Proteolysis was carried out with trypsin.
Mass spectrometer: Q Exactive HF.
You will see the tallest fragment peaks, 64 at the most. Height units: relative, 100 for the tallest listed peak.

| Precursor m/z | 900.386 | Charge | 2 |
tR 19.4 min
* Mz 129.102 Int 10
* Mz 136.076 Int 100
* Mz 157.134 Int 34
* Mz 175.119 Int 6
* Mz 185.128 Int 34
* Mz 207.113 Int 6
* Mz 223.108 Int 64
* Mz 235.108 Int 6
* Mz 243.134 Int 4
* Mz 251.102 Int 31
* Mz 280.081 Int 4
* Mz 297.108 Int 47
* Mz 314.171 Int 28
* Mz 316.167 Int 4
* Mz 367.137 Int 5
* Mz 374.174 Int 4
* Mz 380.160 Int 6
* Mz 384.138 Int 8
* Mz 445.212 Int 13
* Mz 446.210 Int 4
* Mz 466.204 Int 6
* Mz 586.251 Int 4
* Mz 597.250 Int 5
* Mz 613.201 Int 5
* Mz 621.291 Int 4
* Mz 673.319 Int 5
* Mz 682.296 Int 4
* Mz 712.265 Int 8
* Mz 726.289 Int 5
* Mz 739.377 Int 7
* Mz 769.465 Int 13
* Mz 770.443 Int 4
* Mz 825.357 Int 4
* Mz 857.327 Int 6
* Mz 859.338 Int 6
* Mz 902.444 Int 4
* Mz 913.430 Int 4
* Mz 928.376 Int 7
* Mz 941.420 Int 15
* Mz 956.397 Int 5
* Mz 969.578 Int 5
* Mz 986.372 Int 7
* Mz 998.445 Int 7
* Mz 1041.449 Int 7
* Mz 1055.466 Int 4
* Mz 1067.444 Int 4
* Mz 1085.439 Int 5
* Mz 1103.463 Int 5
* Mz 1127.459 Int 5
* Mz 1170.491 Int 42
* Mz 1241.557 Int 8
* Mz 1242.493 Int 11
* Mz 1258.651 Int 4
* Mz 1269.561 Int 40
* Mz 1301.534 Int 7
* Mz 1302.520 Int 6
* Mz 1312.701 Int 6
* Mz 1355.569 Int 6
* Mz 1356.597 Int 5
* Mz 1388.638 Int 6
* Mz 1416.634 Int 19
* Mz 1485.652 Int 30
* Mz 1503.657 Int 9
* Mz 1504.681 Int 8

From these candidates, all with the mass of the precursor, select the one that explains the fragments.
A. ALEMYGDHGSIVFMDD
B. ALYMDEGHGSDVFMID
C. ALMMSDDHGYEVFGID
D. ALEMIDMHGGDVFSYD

D. The b and y ions that match come to 4 for A, 1 for B, 2 for C and 17 for D.

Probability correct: 99%
Interpreted peaks:
immonium Y 136.076
a2+ 157.134
b2+ 185.128
int(FS-CO) 207.113
int(SY-CO) 223.108
int(FS) 235.108
int(LE) 243.134
int(SY) 251.102
y2+ 297.108
b3+ 314.171
int(HGGD) 367.137
int(LEM) 374.174
y3+ 384.138
b4+ 445.212
b6+ 673.319
y8+ 859.338
a8+ 913.430
b8+ 941.420
b9+ 998.445
b10+ 1055.466
y10+ 1127.459
b11+ 1170.491
a12+ 1241.557
y11+ 1242.493
b12+ 1269.561
y12+ 1355.569
a13+ 1388.638
b13+ 1416.634
b14-H2O+ 1485.652
b14+ 1503.657